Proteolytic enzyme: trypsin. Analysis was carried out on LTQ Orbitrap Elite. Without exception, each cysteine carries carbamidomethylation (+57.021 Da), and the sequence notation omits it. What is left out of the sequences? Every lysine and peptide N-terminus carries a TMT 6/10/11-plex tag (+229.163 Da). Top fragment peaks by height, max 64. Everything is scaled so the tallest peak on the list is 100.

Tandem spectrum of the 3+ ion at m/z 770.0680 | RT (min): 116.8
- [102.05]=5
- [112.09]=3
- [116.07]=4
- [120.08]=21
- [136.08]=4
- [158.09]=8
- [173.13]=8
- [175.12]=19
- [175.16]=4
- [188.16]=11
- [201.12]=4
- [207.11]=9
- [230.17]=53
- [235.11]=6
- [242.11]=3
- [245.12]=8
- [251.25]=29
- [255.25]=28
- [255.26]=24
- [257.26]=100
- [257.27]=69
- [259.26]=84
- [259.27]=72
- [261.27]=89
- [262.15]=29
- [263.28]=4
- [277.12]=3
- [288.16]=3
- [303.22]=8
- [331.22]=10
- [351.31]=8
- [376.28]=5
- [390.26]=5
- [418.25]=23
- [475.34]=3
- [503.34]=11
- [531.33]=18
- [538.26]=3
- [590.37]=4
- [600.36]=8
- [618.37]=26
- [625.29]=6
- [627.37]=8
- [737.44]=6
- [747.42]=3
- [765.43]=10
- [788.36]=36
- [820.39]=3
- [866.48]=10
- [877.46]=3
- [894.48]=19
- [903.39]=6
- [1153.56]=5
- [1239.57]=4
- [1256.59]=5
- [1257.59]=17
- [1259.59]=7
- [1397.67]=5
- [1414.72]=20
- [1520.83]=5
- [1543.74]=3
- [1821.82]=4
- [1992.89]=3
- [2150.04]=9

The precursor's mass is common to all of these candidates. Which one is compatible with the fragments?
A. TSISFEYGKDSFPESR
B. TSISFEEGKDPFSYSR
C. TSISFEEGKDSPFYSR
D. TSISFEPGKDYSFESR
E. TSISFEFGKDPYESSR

Chosen: D (TSISFEPGKDYSFESR). b and y ions matched: 10 for A, 10 for B, 10 for C, 14 for D and 10 for E.

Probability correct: 99%
Matched peaks:
| m/z | ion |
|---|---|
| 230.17 | cleaved tag |
| 788.36 | y6 |
| 262.15 | y2 |
| 618.37 | b4 |
| 418.25 | b2 |
| 120.08 | F immonium |
| 1414.72 | y10 |
| 175.12 | y1 |
| 894.48 | b6 |
| 531.33 | b3 |
| 503.34 | a3 |
| 866.48 | a6 |
| 331.22 | b1 |
| 765.43 | b5 |
| 303.22 | a1 |
| 158.09 | y1-NH3 |
| 627.37 | PGKD internal |
| 600.36 | b4-H2O |
| 245.12 | y2-NH3 |
| 903.39 | y7 |
| 625.29 | y5 |
| 737.44 | a5 |
| 1520.83 | b10 |
| 390.26 | a2 |
| 102.05 | E immonium |
| 136.08 | Y immonium |
| 590.37 | a4 |
| 112.09 | R-NH3 immonium |
| 747.42 | b5-H2O |
| 538.26 | y4 |
| 877.46 | b12-NH3 2+ |
| 288.16 | SIS internal |